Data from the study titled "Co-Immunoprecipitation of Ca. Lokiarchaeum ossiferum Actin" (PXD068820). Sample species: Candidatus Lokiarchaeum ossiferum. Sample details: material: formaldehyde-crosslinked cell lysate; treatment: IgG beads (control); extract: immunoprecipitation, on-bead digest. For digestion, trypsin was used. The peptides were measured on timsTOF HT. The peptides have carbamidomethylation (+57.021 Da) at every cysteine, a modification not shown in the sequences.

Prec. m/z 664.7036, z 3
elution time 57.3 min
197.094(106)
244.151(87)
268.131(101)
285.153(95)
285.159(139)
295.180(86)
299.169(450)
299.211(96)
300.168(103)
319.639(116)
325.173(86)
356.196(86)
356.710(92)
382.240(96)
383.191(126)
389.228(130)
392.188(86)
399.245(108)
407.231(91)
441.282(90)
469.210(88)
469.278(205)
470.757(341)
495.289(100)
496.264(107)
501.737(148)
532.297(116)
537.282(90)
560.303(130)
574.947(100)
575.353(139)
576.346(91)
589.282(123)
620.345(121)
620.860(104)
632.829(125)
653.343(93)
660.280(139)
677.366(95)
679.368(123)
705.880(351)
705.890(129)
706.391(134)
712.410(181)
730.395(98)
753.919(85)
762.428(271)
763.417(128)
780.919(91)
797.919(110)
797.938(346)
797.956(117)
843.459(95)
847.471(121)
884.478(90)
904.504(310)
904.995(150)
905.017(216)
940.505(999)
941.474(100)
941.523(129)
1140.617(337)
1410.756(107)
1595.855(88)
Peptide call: AINVAIGNVSLPMHPALFK - confident, 99%
Chemical formula: C92H150N24O23S | Calculated monoisotopic mass: 1991.1026 Da | Explained intensity: 50% | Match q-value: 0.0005 | Protein: LL-diaminopimelate aminotransferase (NEF87_000606, A0ABY6HLD2)
Fragment assignments: 285.153 [internal NVA]; 299.169 [b3]; 356.710 [y6^2]; 441.282 [a5]; 469.278 [b5]; 470.757 [y8^2]; 575.353 [y5]; 620.345 [y11^2]; 677.366 [y12^2]; 705.880 [y13^2]; 712.410 [y6]; 753.919 [y14-17^2]; 762.428 [y14^2]; 797.938 [y15^2]; 843.459 [y7]; 847.471 [y16^2]; 904.504 [y17^2]; 940.505 [y8]; 1140.617 [y10]; 1410.756 [y13]